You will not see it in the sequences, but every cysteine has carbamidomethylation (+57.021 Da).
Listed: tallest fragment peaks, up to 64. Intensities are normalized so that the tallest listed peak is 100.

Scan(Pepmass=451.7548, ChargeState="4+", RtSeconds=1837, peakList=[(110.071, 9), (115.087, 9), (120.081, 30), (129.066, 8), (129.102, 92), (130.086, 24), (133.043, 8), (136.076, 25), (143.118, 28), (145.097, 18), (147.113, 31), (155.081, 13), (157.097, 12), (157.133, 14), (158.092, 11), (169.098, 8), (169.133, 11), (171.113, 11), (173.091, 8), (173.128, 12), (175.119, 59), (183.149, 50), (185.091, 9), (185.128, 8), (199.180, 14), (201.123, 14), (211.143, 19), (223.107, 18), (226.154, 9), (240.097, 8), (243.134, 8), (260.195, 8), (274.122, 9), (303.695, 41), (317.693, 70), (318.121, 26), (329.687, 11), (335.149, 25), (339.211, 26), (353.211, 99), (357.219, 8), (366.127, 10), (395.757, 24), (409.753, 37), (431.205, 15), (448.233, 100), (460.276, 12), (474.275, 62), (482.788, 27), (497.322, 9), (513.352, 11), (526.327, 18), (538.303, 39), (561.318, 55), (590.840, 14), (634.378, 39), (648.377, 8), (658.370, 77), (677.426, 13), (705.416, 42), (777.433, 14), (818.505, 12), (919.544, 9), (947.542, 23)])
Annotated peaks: 110.071 [immonium H], 133.043 [immonium C(cam)], 143.118 [a2], 157.133 [internal-AL-CO], 158.092 [y1-NH3], 169.098 [internal-AP], 171.113 [b2], 175.119 [y1], 183.149 [internal-PI-CO], 185.128 [internal-AL], 211.143 [internal-PI], 243.134 [internal-LE], 274.122 [internal-LC], 317.693 [b6++], 318.121 [y2-NH3], 329.687 [y5++], 335.149 [y2], 353.211 [b7++], 409.753 [b8++], 431.205 [y3-NH3], 448.233 [y3], 474.275 [b9++], 497.322 [b5], 538.303 [b10++], 561.318 [y4], 634.378 [b6], 658.370 [y5], 705.416 [b7], 818.505 [b8], 919.544 [a9], 947.542 [b9]
Proposed sequence: AVARVHALEQAPILCR [near certain, 99%]
Molecular formula: C78H134N26O21S
Precursor mass error: -2.0 ppm
Cleavages seen: 12 of 15
Stretches of unproven order: A1-V2, A3-V5

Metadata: Fragmented by HCD. These are synthetic peptides, not a digest.